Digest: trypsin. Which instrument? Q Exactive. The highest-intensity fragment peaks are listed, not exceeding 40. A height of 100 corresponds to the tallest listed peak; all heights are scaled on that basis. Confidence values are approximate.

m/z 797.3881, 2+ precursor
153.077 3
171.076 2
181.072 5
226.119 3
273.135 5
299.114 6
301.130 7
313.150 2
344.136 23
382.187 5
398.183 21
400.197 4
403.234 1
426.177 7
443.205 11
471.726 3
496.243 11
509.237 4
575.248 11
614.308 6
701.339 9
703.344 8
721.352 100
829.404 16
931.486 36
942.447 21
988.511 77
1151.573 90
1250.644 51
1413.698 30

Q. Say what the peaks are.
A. 153.08: a1 | 181.07: b1 | 226.12: PQ internal | 313.15: PQS internal | 344.14: b2 | 443.21: b3 | 496.24: y4 | 575.25: PQSFD internal | 703.34: y6-H2O | 721.35: y6 | 931.49: y8 | 988.51: y9 | 1151.57: y10 | 1250.64: y11 | 1413.70: y12

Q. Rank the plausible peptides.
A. (carb)-HYVYGPLPQSFDK (highly likely)

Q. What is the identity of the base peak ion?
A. The ion at m/z 721.352 is y6, corresponding to the last 6 residues (PQSFDK), charge 1+.

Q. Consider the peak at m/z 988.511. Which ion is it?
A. That's y9 at m/z 988.511, in other words the last 9 residues (GPLPQSFDK), charge 1+.

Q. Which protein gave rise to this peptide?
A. Cytochrome c oxidase subunit 4 isoform 1, mitochondrial (COX4I1, P13073), residues 123 to 135.

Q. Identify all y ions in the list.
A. y4, y6, y8, y9, y10, y11 and y12.